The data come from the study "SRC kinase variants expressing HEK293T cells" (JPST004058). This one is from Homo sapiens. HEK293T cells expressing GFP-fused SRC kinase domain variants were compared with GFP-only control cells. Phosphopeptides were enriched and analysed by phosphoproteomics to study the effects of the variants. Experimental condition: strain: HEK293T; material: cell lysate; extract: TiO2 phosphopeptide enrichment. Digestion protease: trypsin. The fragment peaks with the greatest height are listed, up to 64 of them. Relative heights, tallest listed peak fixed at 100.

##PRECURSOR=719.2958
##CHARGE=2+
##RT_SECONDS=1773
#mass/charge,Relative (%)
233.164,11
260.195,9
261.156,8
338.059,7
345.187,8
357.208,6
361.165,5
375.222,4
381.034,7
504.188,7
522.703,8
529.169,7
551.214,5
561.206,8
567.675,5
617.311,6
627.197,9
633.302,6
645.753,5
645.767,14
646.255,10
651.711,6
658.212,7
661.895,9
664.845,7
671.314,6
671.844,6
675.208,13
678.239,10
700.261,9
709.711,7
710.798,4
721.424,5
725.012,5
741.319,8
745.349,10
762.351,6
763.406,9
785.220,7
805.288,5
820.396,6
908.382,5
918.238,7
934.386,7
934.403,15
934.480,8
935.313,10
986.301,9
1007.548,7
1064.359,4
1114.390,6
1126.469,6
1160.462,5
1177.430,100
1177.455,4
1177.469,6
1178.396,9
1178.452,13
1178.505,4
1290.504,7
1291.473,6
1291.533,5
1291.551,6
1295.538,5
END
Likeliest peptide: FLY(+79.97)GDEEEDLK 99%
Modified residues: phosphorylation on Y3 | Precursor error: +1.5 ppm | Bonds covered: 9 of 10 | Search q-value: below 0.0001 | From protein: Zinc finger protein 318 (ZNF318, Q5VUA4) | Protein positions: 537-547 | Taxon: Homo sapiens | Precursor neutral mass: 1436.577 Da
Fragment annotation: 233.16 a2; 260.20 y2; 261.16 b2; 357.21 y3-H2O; 375.22 y3; 504.19 b3; 529.17 internal-LY(+79.97)GD; 561.21 b4; 633.30 y5; 645.77 y10^2; 762.35 y6; 805.29 b6; 934.40 y8; 1177.43 y9; 1178.40 b9; 1290.50 y10; 1291.47 b10